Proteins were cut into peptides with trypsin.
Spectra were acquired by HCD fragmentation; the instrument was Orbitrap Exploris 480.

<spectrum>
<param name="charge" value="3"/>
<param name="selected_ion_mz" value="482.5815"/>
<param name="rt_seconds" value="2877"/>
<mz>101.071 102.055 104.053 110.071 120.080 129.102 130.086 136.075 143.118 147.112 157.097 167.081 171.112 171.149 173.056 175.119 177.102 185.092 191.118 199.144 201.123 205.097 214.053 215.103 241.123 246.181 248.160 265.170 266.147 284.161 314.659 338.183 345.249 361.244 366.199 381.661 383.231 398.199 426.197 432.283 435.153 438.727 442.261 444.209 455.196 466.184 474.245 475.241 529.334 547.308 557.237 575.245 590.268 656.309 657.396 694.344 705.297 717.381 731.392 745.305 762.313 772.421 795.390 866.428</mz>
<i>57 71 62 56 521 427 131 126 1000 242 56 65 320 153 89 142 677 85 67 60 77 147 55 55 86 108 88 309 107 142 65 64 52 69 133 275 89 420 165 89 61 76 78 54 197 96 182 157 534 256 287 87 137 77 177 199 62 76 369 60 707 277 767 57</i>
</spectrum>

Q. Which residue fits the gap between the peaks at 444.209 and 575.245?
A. The separation is 131.036, consistent with methionine (M) at residue mass 131.040.

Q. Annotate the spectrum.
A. 147.112 is y1 +K | 246.181 is y2 +V | 345.249 is y3 +V | 432.283 is y4 +S | 529.334 is y5 +P | 265.170 is y5²⁺ | 657.396 is y7 +GA | 772.421 is y8 +D | 444.209 is b4 | 575.245 is b5 +M | 129.102 is y1-H2O | 130.086 is y1-NH3 | 426.197 is b4-H2O | 557.237 is b5-H2O | 656.309 is b6-H2O | 102.055 is a1 | 266.147 is internal PSV-H2O | 284.161 is internal PSV | 383.231 is internal PSVV | 104.053 is imm(M)

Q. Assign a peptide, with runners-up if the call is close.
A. EAKDMVDGAPSVVK (almost certain, 99%)
Likely co-fragmented peptide: AVTM(ox)ADITK (2+, m/z 483.25): 171.112 is b2 | 248.160 is y2 | 361.244 is y3 | 547.308 is y5 | 694.344 is y6 | 795.390 is y7